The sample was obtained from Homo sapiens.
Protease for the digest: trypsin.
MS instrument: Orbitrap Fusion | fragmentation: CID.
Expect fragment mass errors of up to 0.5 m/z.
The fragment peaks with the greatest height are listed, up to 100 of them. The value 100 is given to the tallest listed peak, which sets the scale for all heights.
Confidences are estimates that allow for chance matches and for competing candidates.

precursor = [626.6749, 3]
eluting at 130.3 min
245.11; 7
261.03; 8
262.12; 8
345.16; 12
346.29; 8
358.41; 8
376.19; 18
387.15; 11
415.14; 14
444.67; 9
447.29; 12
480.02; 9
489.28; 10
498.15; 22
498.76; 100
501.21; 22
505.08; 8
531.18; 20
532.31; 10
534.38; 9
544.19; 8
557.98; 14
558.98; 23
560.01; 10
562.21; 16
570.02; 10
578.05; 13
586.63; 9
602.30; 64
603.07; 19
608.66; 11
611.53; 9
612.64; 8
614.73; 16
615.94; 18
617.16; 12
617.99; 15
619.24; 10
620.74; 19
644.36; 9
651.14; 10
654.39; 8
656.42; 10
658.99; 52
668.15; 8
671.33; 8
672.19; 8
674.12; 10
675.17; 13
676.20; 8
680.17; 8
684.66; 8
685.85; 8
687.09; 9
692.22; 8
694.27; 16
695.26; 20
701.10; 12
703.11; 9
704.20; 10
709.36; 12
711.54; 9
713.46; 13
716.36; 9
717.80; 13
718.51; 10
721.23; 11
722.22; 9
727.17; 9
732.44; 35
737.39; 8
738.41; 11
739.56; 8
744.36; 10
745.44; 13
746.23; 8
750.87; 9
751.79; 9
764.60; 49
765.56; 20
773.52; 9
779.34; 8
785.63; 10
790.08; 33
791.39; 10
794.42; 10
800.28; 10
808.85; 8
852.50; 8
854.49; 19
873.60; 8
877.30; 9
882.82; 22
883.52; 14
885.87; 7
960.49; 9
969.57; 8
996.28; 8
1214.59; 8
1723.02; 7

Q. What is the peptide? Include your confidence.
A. IGEDFISDLDQLRK(tmt) - 0.99

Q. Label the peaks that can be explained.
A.
* 358.41 = y1-H2O+
* 376.19 = y1+
* 387.15 = a4+ or y4++
* 415.14 = b4+
* 558.98 = y7++
* 562.21 = b5+
* 602.30 = y8++
* 620.74 = p-H2O+++
* 658.99 = y9++
* 674.12 = b12++
* 675.17 = b6+
* 732.44 = y10++
* 744.36 = b7-H2O+
* 751.79 = b13++
* 773.52 = y4+
* 790.08 = y11++
* 854.49 = y12++
* 877.30 = b8+
* 882.82 = y13++

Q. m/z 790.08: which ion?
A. At m/z 790.08 the ion is y11++, which denotes the last 11 residues (DFISDLDQLRK), charge 2+.

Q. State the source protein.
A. Glycogen phosphorylase, muscle form (PYGM, P11217), residues 508 to 521.

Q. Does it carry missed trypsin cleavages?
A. 1, namely after R13.

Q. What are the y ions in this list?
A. y1, y4, y7, y8, y9, y10, y11, y12 and y13.